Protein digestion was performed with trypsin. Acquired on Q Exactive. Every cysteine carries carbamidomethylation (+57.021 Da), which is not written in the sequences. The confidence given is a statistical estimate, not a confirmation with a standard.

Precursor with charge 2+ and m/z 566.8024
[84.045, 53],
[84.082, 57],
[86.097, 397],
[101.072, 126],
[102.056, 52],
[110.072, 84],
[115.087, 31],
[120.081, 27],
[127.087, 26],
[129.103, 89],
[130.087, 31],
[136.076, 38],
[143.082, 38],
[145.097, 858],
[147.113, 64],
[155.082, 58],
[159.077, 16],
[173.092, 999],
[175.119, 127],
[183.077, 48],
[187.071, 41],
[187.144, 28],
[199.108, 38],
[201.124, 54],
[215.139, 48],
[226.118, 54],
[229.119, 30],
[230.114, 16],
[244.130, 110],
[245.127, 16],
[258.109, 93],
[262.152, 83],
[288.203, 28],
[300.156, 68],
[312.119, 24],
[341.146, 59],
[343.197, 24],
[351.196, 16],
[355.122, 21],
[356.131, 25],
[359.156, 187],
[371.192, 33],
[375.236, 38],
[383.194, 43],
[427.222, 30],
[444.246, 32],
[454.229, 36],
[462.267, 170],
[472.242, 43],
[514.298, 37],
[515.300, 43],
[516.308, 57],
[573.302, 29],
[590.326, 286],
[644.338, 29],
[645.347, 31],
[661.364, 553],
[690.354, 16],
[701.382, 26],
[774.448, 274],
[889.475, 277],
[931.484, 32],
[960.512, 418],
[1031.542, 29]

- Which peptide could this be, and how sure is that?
  1) TAADLAQSISR (prob. 99%)

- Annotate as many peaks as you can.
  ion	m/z
y1	175.119
y2	262.152
y3	375.236
y4	462.267
y5	590.326
y6	661.364
y7	774.448
y8	889.475
y9	960.512
y10	1031.542
b2	173.092
b3	244.130
b4	359.156
b5	472.242
y2-NH3	245.127
y5-NH3	573.302
y6-NH3	644.338
b2-H2O	155.082
b3-H2O	226.118
b4-H2O	341.146
b5-H2O	454.229
a2	145.097
a5	444.246
internal-AA-CO	115.087
internal-AA	143.082
internal-AD-CO	159.077
internal-AD	187.071
internal-SI	201.124
internal-DL	229.119
internal-AAD	258.109
internal-ADL	300.156
internal-AADL	371.192
immonium Q-NH3	84.045
immonium L/I	86.097
immonium Q	101.072

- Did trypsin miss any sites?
  Missed sites: 0.

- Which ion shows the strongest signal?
  Ion b2 is the peak at m/z 173.092: the first 2 residues (TA), charge 1+.

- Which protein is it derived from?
  Response regulator receiver protein (Pden_2822, A1B5W2), residues 2 to 12.

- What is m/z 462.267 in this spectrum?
  m/z 462.267 is due to y4, that is, the last 4 residues (SISR), charge 1+.